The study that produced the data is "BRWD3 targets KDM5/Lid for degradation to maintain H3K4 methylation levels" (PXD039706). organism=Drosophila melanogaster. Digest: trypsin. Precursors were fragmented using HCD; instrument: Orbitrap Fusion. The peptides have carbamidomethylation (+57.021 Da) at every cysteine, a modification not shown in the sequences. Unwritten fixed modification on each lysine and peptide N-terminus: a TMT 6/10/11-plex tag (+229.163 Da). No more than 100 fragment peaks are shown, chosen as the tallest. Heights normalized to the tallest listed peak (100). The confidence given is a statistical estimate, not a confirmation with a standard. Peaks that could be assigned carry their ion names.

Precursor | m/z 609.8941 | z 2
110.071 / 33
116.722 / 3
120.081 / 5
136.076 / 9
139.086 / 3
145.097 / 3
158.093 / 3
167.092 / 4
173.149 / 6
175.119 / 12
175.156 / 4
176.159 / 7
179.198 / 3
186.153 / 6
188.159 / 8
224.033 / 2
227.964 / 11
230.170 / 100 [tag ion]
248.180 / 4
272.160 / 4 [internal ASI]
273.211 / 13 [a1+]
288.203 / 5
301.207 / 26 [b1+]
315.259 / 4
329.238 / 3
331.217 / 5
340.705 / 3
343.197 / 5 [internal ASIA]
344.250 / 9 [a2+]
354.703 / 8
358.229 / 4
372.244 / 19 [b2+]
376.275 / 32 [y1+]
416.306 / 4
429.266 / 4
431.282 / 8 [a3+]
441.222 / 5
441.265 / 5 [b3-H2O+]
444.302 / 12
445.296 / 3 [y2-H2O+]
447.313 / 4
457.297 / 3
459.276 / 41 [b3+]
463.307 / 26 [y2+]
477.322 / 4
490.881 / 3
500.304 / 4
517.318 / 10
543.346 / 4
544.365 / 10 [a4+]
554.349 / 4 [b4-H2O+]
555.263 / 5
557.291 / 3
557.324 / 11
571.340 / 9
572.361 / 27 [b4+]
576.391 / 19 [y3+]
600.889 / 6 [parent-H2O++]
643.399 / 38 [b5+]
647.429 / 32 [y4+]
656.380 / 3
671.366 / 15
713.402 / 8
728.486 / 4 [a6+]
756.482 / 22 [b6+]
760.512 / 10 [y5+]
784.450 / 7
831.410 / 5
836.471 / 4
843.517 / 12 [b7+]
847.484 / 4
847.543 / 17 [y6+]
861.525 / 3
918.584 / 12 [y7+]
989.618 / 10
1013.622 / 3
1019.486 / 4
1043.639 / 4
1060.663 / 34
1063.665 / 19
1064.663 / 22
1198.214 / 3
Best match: AASIALSK (confidence 0.99)
Calculated monoisotopic mass: 1217.7749 Da
Error: -1.0 ppm
Cleavages seen: 7 of 7
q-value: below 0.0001
Order taken from the database: none